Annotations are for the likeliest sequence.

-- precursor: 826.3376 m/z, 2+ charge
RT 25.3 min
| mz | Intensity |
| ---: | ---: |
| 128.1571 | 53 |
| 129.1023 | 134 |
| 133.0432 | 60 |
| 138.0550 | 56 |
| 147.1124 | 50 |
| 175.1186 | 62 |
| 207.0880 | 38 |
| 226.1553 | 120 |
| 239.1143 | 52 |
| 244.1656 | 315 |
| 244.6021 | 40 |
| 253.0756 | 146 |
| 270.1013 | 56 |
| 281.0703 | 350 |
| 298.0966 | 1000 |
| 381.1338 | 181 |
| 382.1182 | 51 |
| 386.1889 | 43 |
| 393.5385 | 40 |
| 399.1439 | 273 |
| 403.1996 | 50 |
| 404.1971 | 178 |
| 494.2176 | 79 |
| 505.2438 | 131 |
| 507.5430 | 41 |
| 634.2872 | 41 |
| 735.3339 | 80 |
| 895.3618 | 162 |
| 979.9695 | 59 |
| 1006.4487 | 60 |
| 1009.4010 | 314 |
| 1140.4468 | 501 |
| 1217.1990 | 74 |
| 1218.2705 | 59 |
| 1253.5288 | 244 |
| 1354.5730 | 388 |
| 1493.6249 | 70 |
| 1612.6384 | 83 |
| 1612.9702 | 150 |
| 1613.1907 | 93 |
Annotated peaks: 147.1124 -> y1, 244.1656 -> y2, 404.1971 -> y3, 505.2438 -> y4, 634.2872 -> y5, 735.3339 -> y6, 895.3618 -> y7, 1009.4010 -> y8, 1140.4468 -> y9, 1253.5288 -> y10, 1354.5730 -> y11, 298.0966 -> b2, 399.1439 -> b3, 129.1023 -> y1-H2O, 226.1553 -> y2-H2O, 381.1338 -> b3-H2O, 494.2176 -> b4-H2O, 133.0432 -> a1, 270.1013 -> a2, 239.1143 -> int HT
Candidates: {"C[+57.0215]HTIMNC[+57.0215]TETC[+57.0215]PK": 0.99}
Elemental formula: C64H106N20O23S4 | Theoretical neutral mass: 1650.6623 Da | Precursor mass error: -1.0 ppm | Bond coverage: 11 of 12 | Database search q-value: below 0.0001 | Precursor neutral mass: 1650.661 Da

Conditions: Taxonomy: Schistosoma mansoni. The sample: material: esophageal fragment; time: adult, 45 days after mouse infection. The peptides result from digestion with trypsin.